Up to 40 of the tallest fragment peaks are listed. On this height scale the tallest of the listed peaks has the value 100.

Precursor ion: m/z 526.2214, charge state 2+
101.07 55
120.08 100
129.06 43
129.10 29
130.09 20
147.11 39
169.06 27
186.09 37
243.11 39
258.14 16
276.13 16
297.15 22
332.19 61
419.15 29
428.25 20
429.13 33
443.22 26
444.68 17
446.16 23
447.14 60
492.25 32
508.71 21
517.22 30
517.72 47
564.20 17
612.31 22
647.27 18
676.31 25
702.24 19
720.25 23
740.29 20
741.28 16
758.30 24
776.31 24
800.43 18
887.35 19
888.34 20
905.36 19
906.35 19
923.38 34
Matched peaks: y1 +K = 147.11; y3 +GQ = 332.19; y6 +E[Cation:Al]YQ = 776.31; y7 +F = 923.38; b2 +GA = 129.06; b3 +F = 276.13; b4 +E[Cation:Al] = 429.13; b6 +YQ = 720.25; y1-H2O = 129.10; y1-NH3 = 130.09; y2-NH3 = 258.14; y4-NH3 = 443.22; y6-H2O = 758.30; y7-H2O = 905.36; y7-NH3 = 906.35; b6-H2O = 702.24; a2 = 101.07; prec-H2O^2+ = 517.22; prec-NH3^2+ = 517.72; int. QG = 186.09; Imm-F = 120.08
Rank 1: GAFEYQGQK with an aluminium ion in place of three protons (+23.958 Da); the site is not settled - highly likely, 90%
Species: Flavobacterium johnsoniae

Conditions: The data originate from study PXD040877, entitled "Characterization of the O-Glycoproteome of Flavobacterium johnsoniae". Sample organism: Flavobacterium johnsoniae UW101. Enzymatic digestion was performed using trypsin. Recorded on Orbitrap Fusion Lumos.